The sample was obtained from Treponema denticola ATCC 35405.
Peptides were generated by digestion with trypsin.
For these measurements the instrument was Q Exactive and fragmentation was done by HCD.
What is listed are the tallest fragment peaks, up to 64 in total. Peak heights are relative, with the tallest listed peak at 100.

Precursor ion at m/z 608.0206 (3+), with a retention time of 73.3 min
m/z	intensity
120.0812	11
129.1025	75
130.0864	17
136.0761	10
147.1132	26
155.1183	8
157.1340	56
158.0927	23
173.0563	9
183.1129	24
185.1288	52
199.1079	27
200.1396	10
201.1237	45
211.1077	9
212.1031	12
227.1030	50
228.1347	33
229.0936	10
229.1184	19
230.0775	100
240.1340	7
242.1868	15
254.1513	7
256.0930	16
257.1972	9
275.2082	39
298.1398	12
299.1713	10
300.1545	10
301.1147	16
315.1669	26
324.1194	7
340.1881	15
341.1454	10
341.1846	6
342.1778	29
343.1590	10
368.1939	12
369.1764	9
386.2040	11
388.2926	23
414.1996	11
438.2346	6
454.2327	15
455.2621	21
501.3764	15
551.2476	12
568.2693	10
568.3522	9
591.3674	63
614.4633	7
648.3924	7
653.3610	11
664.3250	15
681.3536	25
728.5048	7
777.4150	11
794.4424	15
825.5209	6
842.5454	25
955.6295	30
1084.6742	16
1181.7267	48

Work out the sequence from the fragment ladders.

Neutral mass 1821.040 Da (precursor m/z 608.0206, 3+).

Series: y; read from: C-terminus; start: water plus a proton (19.018):
y1 147.1132: +128.0954 = K
y2 275.2082: +128.0950 = K
y3 388.2926: +113.0844 = L/I
y4 501.3764: +113.0838 = L/I
y5 614.4633: +113.0869 = L/I
y6 728.5048: +114.0415 = N
y7 842.5454: +114.0406 = N
y8 955.6295: +113.0841 = L/I
y9 1084.6742: +129.0447 = E
y10 1181.7267: +97.0525 = P
Last y ion to MH+: 640.32 = a gap (residues unknown)

b ladder (N-terminus first), start = proton (1.007):
b 230.0775: +229.0702 = a gap that may be D + N (this step gives no order)
b 343.1590: +113.0815 = L/I
b 414.1996: +71.0406 = A

Between the cleavages of b 414.1996 and y 1181.7267, by the precursor mass: 227.13 = a gap that may be A + R, or L/I + N, or Q + V (this step gives no order)

Partial sequence: [229.0702]LA[227.13]PELNNLLLKK. Each L may be isoleucine.

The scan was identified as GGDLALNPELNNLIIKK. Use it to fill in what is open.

GGD accounts for the 229.0702 gap (calc. 229.070).
LN accounts for the 227.13 gap (calc. 227.127).
Calculated mass 1821.036 Da; observed 1821.040 Da.

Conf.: very high, 99%
Explained peaks: 147.11 y1, 275.21 y2, 388.29 y3, 501.38 y4, 614.46 y5, 728.50 y6, 842.55 y7, 955.63 y8, 1084.67 y9, 1181.73 y10, 591.37 y10++, 648.39 y11++, 230.08 b3, 343.16 b4, 414.20 b5, 129.10 y1-H2O, 130.09 y1-NH3, 257.20 y2-H2O, 825.52 y7-NH3, 315.17 a4, 386.20 a5, 299.17 internal ALN, 300.15 internal DLA, 340.19 internal PEL, 341.15 internal NPE, 342.18 internal LNN, 454.23 internal LNPE, 455.26 internal LNNL, 568.27 internal PELNN, 681.35 internal PELNNL